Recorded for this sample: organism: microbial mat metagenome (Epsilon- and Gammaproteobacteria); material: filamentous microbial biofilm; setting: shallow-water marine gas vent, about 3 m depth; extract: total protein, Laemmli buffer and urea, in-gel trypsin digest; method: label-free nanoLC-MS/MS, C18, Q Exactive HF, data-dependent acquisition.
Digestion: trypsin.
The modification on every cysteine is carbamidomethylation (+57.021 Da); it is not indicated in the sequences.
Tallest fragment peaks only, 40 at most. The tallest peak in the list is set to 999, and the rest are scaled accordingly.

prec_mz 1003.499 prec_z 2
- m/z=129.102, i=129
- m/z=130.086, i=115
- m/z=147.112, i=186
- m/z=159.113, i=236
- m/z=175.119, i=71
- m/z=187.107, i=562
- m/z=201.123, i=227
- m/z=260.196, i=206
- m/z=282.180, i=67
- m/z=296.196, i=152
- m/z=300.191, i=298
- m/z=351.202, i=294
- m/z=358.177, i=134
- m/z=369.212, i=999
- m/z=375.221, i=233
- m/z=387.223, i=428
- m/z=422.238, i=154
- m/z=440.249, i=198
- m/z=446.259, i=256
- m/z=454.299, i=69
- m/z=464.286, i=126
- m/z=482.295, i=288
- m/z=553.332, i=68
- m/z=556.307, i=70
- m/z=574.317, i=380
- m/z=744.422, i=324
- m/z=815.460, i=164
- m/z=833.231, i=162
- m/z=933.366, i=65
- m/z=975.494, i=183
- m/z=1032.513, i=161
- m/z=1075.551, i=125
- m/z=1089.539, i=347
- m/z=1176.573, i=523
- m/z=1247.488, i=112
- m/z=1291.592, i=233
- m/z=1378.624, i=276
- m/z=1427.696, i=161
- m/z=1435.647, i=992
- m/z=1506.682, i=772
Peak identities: 147.112 y1 +K | 260.196 y2 +I | 375.221 y3 +D | 446.259 y4 +A | 574.317 y5 +Q | 744.422 y7 +GI | 815.460 y8 +A | 975.494 y9 +C | 1032.513 y10 +G | 1089.539 y11 +G | 1176.573 y12 +S | 1291.592 y13 +D | 1378.624 y14 +S | 1435.647 y15 +G | 1506.682 y16 +A | 187.107 b2 +SV | 300.191 b3 +L | 387.223 b4 +S | 129.102 y1-H2O | 130.086 y1-NH3 | 556.307 y5-H2O | 282.180 b3-H2O | 369.212 b4-H2O | 482.295 b5-H2O | 553.332 b6-H2O | 159.113 a2 | 201.123 int. LS
Sequence: SVLSIAGSDSGGCAGIQADIK, 99%
Modifications: only the fixed ones
Chemical formula: C82H140N24O32S
Bonds covered: 18 of 20
Residues whose order the peaks leave open: S1-V2, G15-I16